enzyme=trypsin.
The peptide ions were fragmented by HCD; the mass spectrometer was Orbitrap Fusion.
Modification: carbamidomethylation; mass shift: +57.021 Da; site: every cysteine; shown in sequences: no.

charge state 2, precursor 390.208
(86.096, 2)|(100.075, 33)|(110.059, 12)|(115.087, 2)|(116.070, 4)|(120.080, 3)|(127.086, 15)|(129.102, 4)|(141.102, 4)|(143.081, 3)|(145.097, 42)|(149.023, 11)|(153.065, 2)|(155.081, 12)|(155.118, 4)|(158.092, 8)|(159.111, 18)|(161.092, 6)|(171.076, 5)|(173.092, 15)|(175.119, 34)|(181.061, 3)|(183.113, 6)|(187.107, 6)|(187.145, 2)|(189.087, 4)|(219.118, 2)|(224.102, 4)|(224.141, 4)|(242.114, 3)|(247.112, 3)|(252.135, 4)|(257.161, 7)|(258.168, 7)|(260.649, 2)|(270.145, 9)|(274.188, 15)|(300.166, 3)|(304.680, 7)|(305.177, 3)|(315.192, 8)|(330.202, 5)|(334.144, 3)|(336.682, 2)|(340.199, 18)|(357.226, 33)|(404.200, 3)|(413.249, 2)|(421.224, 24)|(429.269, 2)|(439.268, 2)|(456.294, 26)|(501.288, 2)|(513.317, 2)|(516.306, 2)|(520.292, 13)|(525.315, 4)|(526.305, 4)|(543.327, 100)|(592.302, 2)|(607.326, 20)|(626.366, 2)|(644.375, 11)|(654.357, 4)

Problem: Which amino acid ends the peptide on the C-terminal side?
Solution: Arginine, R.

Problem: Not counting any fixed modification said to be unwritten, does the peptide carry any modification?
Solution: Affirmative: oxidation on M5.

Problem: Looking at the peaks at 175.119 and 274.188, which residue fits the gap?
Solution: Gap of 99.069 observed, consistent with residue mass 99.068 for valine (V).

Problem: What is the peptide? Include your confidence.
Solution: ATSVM[Oxidation]VR
Assignment confidence: high, 99%

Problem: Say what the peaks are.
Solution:
- 543.327: y5-CH4SO+
- 145.097: a2+
- 175.119: y1+
- 357.226: y3-CH4SO+
- 456.294: y4-CH4SO+
- 421.224: y3+
- 607.326: y5+
- 173.092: b2+
- 274.188: y2+
- 520.292: y4+
- 155.081: b2-H2O+
- 644.375: y6-CH4SO+
- 158.092: y1-NH3+
- 257.161: y2-NH3+
- 252.135: y4-NH3++
- 242.114: b3-H2O+
- 334.144: internal-SVM[Oxidation]
- 404.200: y3-NH3+
- 260.649: y4++

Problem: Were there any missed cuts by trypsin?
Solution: None present.